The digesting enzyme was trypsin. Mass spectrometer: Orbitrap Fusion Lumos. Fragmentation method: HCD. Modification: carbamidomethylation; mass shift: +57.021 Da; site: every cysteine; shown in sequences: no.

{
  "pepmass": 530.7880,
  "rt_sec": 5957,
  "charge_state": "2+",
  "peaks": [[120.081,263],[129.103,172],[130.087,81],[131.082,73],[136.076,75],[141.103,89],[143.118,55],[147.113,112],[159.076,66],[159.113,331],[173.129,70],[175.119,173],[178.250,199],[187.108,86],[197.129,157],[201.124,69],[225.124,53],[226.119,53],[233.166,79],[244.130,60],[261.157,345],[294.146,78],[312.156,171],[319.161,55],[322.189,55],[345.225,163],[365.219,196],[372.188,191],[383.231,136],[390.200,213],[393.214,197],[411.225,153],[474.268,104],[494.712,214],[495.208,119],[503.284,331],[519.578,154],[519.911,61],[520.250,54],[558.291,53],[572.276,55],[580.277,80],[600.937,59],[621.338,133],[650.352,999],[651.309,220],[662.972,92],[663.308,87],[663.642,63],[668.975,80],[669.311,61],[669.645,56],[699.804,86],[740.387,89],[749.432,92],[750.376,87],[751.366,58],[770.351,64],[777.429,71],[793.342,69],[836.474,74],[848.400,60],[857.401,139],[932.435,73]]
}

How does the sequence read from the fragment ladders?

Converting the precursor at m/z 530.7880 (2+) to neutral mass gives 1059.561 Da.

y-ion ladder, read starting at the C-terminus, from H2O plus a proton (19.018):
y1 147.113: +128.095 = K
y2 261.157: +114.044 = N
y3 390.200: +129.043 = E
y4 503.284: +113.084 = L/I
y5 650.352: +147.068 = F
Final y -> MH+: 410.22 = an unread stretch

b series from the N-terminal end, starting value H+ (1.007):
b ion 225.124: +224.117 = an unread stretch
b ion 312.156: +87.032 = S
b ion 411.225: +99.069 = V
b ion 558.291: +147.066 = F

From these steps alone: <gap 224.117>SVFLENK. L is written for L/I.

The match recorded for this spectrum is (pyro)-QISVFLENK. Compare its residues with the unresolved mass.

224.117 = (pyro)-QI (calculated 224.116)
The whole peptide comes to 1059.560 Da, against 1059.561 measured.

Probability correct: 99%
Fragment ions: 650.352 [y5] | 261.157 [y2] | 159.113 [int. SV-28] | 503.284 [y4] | 120.081 [F immonium] | 390.200 [y3] | 393.214 [b4-18] | 372.188 [y3-18] | 129.103 [y1-18] | 312.156 [b3] | 197.129 [a2] | 411.225 [b4] | 383.231 [a4] | 147.113 [y1] | 187.108 [int. SV] | 130.087 [y1-17] | 294.146 [b3-18] | 173.129 [int. IS-28] | 201.124 [int. IS] | 244.130 [y2-17] | 225.124 [b2] | 558.291 [b5]